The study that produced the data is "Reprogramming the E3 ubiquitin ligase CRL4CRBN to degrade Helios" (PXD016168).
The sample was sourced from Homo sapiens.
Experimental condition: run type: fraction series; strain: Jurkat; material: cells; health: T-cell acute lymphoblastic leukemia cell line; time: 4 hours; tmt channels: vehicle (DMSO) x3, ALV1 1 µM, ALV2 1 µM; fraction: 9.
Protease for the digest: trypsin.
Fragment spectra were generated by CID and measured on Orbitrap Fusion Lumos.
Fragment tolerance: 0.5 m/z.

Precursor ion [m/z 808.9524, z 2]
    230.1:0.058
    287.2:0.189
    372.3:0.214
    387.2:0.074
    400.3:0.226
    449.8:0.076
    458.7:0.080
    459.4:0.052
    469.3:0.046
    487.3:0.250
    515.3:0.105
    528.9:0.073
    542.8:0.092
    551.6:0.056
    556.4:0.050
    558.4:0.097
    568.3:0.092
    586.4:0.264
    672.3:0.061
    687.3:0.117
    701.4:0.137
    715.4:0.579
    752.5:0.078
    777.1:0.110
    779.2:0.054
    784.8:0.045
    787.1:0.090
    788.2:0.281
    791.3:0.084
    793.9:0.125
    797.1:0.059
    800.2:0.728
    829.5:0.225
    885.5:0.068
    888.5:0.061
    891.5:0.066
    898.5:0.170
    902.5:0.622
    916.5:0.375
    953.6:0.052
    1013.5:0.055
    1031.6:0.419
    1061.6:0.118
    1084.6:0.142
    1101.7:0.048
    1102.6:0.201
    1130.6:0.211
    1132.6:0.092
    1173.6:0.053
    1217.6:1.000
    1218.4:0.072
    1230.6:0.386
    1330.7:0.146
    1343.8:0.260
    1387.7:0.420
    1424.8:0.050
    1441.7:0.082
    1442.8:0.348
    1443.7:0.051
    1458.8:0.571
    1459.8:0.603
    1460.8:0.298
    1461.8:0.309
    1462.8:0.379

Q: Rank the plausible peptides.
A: (tmt)-GISVENSWQIVR
Conf.: confident

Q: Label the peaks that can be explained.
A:
- y3, 387.2
- y4, 515.3
- y5, 701.4
- y7, 902.5
- y8, 1031.6
- y9, 1130.6
- y10, 1217.6
- y11, 1330.7
- b1, 287.2
- b2, 400.3
- b3, 487.3
- b4, 586.4
- b5, 715.4
- b6, 829.5
- b7, 916.5
- b8, 1102.6
- b9, 1230.6
- b10, 1343.8
- b11, 1442.8
- y7-NH3, 885.5
- y8-H2O, 1013.5
- b3-H2O, 469.3
- b4-H2O, 568.3
- b7-H2O, 898.5
- b8-H2O, 1084.6
- b11-H2O, 1424.8
- a2, 372.3
- a3, 459.4
- a4, 558.4
- a7, 888.5
- parent-H2O²⁺, 800.2
- y10+i, 1218.4
- b11+i, 1443.7

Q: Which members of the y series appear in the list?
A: y3, y4, y5, y7, y8, y9, y10 and y11.